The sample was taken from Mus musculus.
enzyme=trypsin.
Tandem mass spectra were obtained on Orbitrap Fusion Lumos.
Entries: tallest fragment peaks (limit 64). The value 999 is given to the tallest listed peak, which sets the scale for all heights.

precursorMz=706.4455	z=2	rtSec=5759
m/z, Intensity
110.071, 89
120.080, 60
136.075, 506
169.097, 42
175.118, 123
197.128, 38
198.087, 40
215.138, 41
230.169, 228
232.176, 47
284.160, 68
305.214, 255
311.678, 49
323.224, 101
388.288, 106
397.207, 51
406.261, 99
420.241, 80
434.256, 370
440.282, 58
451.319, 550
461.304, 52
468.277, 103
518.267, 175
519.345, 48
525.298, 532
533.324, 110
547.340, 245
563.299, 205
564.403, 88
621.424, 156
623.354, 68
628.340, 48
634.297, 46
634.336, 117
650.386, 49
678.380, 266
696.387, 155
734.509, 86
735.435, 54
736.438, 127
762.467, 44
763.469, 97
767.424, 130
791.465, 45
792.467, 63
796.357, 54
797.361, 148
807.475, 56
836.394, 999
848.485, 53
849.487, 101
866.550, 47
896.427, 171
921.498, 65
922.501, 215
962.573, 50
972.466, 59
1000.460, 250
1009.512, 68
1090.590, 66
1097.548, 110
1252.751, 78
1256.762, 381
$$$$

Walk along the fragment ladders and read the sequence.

With a charge of 2+, the precursor at m/z 706.4455 amounts to 1410.876 Da as a neutral molecule.

y-ion series, C-terminus onward, starting at 19.018 (water plus a proton):
y1 451.319: +432.301 = K(+304.21)
y2 564.403: +113.084 = L/I
y3 621.424: +57.021 = G
y4 734.509: +113.085 = L/I
From the last y ion to the intact peptide (MH+): 677.37 = a stretch of undetermined residues

The b series is read from the N-terminus and starts from a proton (1.007):
b1 434.256: +433.249 = E with the terminal +304.21
b2 547.340: +113.084 = L/I
b3 678.380: +131.040 = M
b4 791.465: +113.085 = L/I
b5 848.485: +57.020 = G
What remains between the final b ion and the whole peptide (MH+, less water)? 545.39 = a gap that may be K(+304.21) + L/I (this step gives no order)

The matched sequence, (+304.21)-EIMLGLK(+304.21), has a theoretical mass of 1410.877 Da. Caveat: nothing in these steps tells L from I.

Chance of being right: 0.99
Fragment ions: 451.32 [y1] | 434.26 [b1] | 678.38 [b3] | 305.21 [cleaved tag] | 547.34 [b2] | 621.42 [y3] | 406.26 [a1] | 763.47 [a4] | 564.40 [y2] | 734.51 [y4] | 848.49 [b5] | 650.39 [a3] | 519.35 [a2] | 791.47 [b4]
Likely co-fragmented peptide: (+304.21)-YGPIADVSIVYDQQSR (3+), giving 175.12 [y1] | 518.27 [y4] | 525.30 [b2] | 735.44 [b4] | 796.36 [y6] | 921.50 [b6]